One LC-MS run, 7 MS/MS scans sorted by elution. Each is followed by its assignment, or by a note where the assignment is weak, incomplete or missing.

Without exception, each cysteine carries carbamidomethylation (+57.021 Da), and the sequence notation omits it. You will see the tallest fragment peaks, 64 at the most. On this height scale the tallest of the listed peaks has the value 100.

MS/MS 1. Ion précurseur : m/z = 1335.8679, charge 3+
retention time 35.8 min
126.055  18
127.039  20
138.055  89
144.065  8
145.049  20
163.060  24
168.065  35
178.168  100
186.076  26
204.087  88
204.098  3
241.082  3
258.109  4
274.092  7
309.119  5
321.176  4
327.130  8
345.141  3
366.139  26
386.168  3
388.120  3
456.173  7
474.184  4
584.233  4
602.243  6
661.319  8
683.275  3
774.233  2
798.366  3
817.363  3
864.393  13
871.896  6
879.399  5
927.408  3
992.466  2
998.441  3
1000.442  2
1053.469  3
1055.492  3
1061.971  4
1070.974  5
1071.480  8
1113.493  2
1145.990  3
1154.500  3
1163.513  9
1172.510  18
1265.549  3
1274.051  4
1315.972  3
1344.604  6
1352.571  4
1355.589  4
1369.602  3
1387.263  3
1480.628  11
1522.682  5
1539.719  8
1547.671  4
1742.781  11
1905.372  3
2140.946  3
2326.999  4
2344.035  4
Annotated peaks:
m/z 138.055: HexNAc fragment
m/z 144.065: HexNAc fragment
m/z 168.065: HexNAc-2H2O
m/z 186.076: HexNAc-H2O
m/z 204.087: HexNAc
m/z 258.109: internal QE
m/z 321.176: y3
m/z 327.130: b3-18
m/z 345.141: b3
m/z 366.139: HexHexNAc
m/z 386.168: internal QEQ
m/z 456.173: b4-18
m/z 474.184: b4
m/z 584.233: b5-18
m/z 602.243: b5
m/z 661.319: y6
m/z 798.366: b7
m/z 1070.974: Y0^2
m/z 1071.480: Y0^2+i
m/z 1172.510: Y1^2
m/z 1274.051: Y2^2
m/z 1352.571: b12
m/z 1480.628: b13
m/z 1522.682: y14-17
m/z 1539.719: y14
m/z 2140.946: Y0
m/z 2344.035: Y1
First choice: ESQEQPVSDSHQQPN(+1864.63)ESSK
Certainty: very likely, 90%
Modifications: an N-glycan of composition HexNAc2Hex9 on N15
Taxon: Mus musculus

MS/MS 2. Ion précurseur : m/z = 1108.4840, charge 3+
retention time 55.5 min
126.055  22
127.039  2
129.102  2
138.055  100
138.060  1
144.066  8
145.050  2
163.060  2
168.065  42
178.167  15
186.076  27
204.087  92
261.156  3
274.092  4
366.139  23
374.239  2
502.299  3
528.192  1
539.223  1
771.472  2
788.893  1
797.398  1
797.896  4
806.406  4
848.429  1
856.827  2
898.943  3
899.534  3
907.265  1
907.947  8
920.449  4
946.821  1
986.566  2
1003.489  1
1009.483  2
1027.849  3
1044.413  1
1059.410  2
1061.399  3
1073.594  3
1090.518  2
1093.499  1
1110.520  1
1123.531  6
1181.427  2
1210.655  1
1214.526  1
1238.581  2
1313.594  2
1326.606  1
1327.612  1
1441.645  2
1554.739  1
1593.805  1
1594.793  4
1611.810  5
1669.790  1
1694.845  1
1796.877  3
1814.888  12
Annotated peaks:
m/z 129.102: y1-18
m/z 138.055: HexNAc fragment
m/z 144.066: HexNAc fragment
m/z 168.065: HexNAc-2H2O
m/z 186.076: HexNAc-H2O
m/z 204.087: HexNAc
m/z 261.156: y2
m/z 366.139: HexHexNAc
m/z 374.239: y3
m/z 502.299: y4
m/z 528.192: Hex2HexNAc
m/z 539.223: b5
m/z 771.472: y7
m/z 806.406: Y0^2
m/z 899.534: y9
m/z 907.947: Y1^2
m/z 986.566: y10
m/z 1009.483: Y2^2
m/z 1073.594: y11
m/z 1090.518: Y3^2
m/z 1093.499: b12-17
m/z 1110.520: b12
m/z 1210.655: y12
m/z 1238.581: b13
m/z 1611.810: Y0
m/z 1814.888: Y1
First choice: EASNHSSGAGLVQINK carrying about 1712 Da of N-glycan of unsettled composition
Certainty: very likely, 90%

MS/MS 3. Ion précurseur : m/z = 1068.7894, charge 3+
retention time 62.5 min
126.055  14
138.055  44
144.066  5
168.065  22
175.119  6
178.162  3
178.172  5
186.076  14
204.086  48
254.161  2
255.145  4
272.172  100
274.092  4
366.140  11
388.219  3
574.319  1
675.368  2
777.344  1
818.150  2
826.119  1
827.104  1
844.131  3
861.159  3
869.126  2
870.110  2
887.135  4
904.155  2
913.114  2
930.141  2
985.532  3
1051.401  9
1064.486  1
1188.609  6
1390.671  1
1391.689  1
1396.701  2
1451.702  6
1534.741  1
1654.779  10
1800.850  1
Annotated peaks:
m/z 138.055: HexNAc fragment
m/z 144.066: HexNAc fragment
m/z 168.065: HexNAc-2H2O
m/z 186.076: HexNAc-H2O
m/z 204.086: HexNAc
m/z 366.140: HexHexNAc
m/z 388.219: y4
m/z 574.319: y6
m/z 675.368: y7
m/z 777.344: b7
m/z 985.532: y10
m/z 1064.486: b10
m/z 1451.702: Y0
m/z 1654.779: Y1
m/z 1800.850: Y1+Fuc
First choice: YTSDPNVTSVGPSK with an N-glycan of about 1753 Da, composition not settled
Certainty: very likely, 90%

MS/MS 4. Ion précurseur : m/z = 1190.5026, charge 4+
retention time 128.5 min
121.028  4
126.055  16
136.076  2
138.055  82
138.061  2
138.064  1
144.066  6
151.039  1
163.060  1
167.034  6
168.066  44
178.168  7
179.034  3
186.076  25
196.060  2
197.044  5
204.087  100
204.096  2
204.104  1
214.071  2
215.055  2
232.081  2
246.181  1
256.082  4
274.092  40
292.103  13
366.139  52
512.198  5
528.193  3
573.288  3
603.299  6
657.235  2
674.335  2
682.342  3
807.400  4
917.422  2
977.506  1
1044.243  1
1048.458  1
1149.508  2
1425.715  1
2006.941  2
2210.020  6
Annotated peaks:
m/z 138.055: HexNAc fragment
m/z 144.066: HexNAc fragment
m/z 168.066: HexNAc-2H2O
m/z 186.076: HexNAc-H2O
m/z 204.087: HexNAc
m/z 366.139: HexHexNAc
m/z 512.198: HexHexNAcFuc
m/z 528.193: Hex2HexNAc
m/z 603.299: y5
m/z 674.335: y6
m/z 917.422: y8
m/z 1048.458: y9
m/z 1149.508: y10
m/z 2006.941: Y0
m/z 2210.020: Y1
First choice: AVISMLNETMNEAPEETK carrying about 2750 Da of N-glycan of unsettled composition, taking the precursor as the M+2 isotope peak
Certainty: very likely, 90%

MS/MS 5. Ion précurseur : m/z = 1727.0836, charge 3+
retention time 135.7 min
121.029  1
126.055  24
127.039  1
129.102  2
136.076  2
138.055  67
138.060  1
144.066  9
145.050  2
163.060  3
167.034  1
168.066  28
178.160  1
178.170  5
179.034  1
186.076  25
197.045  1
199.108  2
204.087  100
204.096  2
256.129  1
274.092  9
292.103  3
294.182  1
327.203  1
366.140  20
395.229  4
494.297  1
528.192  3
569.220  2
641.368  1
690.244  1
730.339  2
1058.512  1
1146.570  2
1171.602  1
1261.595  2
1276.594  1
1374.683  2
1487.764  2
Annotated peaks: no assignments
First choice: no peptide assigned

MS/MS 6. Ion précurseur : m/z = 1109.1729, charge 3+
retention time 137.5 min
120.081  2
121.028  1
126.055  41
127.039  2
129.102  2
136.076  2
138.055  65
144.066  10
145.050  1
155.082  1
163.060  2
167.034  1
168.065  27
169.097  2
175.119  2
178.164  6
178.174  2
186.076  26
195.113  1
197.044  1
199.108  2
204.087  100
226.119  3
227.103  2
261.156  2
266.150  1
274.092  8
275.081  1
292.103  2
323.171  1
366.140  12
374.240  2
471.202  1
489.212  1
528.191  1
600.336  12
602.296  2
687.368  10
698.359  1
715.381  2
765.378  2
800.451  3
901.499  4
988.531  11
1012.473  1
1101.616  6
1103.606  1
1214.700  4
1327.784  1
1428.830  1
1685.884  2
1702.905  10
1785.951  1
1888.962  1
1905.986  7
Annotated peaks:
m/z 129.102: y1-18
m/z 138.055: HexNAc fragment
m/z 144.066: HexNAc fragment
m/z 168.065: HexNAc-2H2O
m/z 186.076: HexNAc-H2O
m/z 199.108: internal PE-28
m/z 204.087: HexNAc
m/z 227.103: internal PE
m/z 261.156: y3
m/z 275.081: b2
m/z 366.140: HexHexNAc
m/z 374.240: y4
m/z 471.202: b4-18
m/z 489.212: b4
m/z 528.191: Hex2HexNAc
m/z 600.336: y6
m/z 602.296: b5
m/z 687.368: y7
m/z 698.359: b6-17
m/z 715.381: b6
m/z 800.451: y8
m/z 901.499: y9
m/z 988.531: y10
m/z 1101.616: y11
m/z 1214.700: y12
m/z 1327.784: y13
m/z 1428.830: y14
m/z 1702.905: Y0
m/z 1905.986: Y1
First choice: NCTLLLSTLSPELGGK carrying about 1623 Da of N-glycan of unsettled composition
Certainty: very likely, 90%

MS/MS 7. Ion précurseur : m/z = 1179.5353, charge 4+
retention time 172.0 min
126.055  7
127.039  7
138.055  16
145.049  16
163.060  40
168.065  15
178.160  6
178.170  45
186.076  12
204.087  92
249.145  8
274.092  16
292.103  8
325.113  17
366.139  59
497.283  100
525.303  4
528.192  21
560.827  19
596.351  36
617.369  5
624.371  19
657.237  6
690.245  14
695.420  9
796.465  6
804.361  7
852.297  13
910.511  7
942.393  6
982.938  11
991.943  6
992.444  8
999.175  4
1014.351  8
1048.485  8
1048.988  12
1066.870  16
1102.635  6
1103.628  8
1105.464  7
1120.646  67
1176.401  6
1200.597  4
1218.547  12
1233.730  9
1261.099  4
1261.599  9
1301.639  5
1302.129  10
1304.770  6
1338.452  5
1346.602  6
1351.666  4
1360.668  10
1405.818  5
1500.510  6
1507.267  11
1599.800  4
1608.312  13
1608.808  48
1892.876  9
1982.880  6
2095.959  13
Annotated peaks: no assignments
First choice: no confident match

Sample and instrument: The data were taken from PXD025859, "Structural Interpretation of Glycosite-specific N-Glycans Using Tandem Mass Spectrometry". The sample: organism: Mus musculus; material: brain; treatment: untreated; extract: C18 desalting, MAX then HILIC glycopeptide enrichment. The enzyme used for digestion was trypsin. MS2 spectra: HCD, acquired on Orbitrap Fusion Lumos.